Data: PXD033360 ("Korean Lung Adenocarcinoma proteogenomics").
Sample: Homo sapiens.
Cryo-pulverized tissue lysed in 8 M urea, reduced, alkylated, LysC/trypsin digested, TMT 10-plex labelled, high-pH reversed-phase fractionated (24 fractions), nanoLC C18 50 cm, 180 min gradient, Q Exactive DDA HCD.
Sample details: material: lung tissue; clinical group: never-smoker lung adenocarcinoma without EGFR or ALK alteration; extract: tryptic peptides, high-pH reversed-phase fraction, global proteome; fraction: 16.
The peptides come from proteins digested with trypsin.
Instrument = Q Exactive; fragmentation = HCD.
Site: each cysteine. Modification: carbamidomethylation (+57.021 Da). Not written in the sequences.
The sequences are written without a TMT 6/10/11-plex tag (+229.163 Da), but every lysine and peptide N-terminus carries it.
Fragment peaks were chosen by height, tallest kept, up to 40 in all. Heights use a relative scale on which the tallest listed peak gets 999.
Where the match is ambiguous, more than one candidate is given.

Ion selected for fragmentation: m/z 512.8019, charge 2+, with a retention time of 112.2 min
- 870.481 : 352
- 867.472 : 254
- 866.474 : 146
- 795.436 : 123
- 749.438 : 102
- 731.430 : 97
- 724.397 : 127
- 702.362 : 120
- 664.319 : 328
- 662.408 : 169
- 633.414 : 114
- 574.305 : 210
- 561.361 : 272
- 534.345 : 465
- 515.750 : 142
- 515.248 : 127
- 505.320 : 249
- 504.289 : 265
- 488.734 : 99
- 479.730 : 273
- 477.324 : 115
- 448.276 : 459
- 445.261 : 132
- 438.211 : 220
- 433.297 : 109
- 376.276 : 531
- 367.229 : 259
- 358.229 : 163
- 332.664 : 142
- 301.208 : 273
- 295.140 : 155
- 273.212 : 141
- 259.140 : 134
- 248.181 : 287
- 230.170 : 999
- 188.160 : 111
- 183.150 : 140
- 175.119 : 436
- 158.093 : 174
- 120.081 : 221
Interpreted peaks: 175.119 y1; 724.397 y6; 301.208 b1; 448.276 b2; 561.361 b3; 662.408 b4; 749.438 b5; 158.093 y1-NH3; 259.140 y2-NH3; 731.430 b5-H2O; 273.212 a1; 504.289 prec-NH3++; 120.081 imm(F); 230.170 intact tag
Putative IDs:
- AFITSTR, firm
Elemental formula: C43[13C]4H78N11[15N]O13
Monoisotopic mass: 1023.5916 Da
Explained intensity: 42%
Backbone bonds with an ion: 6 of 6
Source protein: Syntaxin-6 (STX6, O43752)
Position in protein: 90-96
Precursor neutral mass: 1023.589 Da
Stretches of unproven order: none